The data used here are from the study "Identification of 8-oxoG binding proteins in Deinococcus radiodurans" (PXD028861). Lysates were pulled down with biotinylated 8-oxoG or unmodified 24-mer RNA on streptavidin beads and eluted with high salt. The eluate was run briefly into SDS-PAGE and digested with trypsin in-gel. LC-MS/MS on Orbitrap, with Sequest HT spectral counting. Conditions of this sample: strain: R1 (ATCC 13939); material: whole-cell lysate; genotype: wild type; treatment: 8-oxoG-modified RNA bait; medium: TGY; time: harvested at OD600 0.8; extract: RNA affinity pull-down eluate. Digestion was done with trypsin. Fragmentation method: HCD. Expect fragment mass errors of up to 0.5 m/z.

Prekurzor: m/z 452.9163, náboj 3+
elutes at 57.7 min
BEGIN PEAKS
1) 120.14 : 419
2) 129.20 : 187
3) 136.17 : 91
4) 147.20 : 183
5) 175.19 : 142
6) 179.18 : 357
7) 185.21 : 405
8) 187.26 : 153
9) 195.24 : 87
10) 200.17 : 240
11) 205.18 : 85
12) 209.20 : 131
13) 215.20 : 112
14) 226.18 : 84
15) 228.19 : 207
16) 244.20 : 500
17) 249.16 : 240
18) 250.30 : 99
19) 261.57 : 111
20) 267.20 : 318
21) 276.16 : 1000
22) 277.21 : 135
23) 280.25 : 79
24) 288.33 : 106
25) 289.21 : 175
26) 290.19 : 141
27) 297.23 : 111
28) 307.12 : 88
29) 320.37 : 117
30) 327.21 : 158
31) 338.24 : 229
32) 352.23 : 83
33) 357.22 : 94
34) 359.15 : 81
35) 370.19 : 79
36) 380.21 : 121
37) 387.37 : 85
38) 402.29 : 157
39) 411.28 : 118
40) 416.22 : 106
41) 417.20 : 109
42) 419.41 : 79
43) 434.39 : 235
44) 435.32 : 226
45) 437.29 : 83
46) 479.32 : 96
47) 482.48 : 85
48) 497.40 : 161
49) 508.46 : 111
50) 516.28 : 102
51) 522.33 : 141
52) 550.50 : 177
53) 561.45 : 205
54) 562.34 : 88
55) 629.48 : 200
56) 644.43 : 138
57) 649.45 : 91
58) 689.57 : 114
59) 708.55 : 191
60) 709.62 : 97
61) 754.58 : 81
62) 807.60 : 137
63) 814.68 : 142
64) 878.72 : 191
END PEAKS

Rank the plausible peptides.
VIEHAVFGM[Oxidation]LPK
Match confidence: 99%

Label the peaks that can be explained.
147.20 [y1], 244.20 [y2], 357.22 [y3], 179.18 [y3++], 561.45 [y5], 708.55 [y6], 807.60 [y7], 878.72 [y8], 508.46 [y9++], 629.48 [y11++], 479.32 [b4], 550.50 [b5], 649.45 [b6], 129.20 [y1-H2O], 195.24 [b2-H2O], 185.21 [a2], 120.14 [imm. F], 562.34 [y5 isotope], 709.62 [y6 isotope]

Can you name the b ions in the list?
b4, b5 and b6.